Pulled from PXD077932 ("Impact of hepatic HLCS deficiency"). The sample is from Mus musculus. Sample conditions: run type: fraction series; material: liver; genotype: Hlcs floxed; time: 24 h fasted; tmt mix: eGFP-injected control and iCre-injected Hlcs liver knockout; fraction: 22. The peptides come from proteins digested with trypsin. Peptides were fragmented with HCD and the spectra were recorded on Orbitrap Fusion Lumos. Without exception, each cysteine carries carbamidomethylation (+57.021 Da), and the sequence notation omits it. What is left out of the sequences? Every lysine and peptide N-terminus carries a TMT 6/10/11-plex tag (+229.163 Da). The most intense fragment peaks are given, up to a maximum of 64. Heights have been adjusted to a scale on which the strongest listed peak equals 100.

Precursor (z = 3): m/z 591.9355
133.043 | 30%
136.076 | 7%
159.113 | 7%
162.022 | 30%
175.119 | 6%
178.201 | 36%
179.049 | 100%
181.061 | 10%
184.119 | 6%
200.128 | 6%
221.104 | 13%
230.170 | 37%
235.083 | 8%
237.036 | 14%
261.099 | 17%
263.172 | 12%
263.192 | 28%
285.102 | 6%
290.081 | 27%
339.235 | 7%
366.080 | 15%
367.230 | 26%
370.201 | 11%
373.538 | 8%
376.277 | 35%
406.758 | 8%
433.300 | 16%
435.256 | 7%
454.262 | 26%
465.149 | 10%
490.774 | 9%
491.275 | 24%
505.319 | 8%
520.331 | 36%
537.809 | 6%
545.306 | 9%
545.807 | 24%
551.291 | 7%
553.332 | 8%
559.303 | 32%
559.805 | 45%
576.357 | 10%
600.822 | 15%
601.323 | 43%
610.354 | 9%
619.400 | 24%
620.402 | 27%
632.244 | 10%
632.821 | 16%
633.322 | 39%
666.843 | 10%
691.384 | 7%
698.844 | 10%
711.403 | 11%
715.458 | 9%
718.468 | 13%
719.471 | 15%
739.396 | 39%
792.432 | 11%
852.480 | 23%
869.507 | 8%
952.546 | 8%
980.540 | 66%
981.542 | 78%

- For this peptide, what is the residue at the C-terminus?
  C (cysteine).

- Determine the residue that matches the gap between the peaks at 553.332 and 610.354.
  Measured gap 57.022 versus residue mass 57.021: a match to glycine (G).

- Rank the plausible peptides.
  HSVGELQHM[Oxidation]MAEC, probable, 95%

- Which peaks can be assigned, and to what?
  m/z 179.049: y1
m/z 367.230: b1
m/z 184.119: b1^2+
m/z 454.262: b2
m/z 553.332: b3
m/z 610.354: b4
m/z 739.396: b5
m/z 370.201: b5^2+
m/z 852.480: b6
m/z 980.540: b7
m/z 490.774: b7^2+
m/z 559.303: b8^2+
m/z 632.821: b9^2+
m/z 290.081: y2-H2O
m/z 339.235: a1
m/z 711.403: a5
m/z 952.546: a7
m/z 133.043: imm(C(cam))
m/z 230.170: cleaved tag
m/z 559.805: b8^2+ isotope
m/z 981.542: b7 isotope

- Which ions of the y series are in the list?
  y1.

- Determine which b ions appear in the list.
  b1, b2, b3, b4, b5, b6, b7, b8 and b9.

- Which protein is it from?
  Carnitine O-palmitoyltransferase 2, mitochondrial (Cpt2, P52825), residues 523 to 535.

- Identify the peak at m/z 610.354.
  The ion observed at m/z 610.354 is b4. It represents the first 4 residues (HSVG), charge 1+.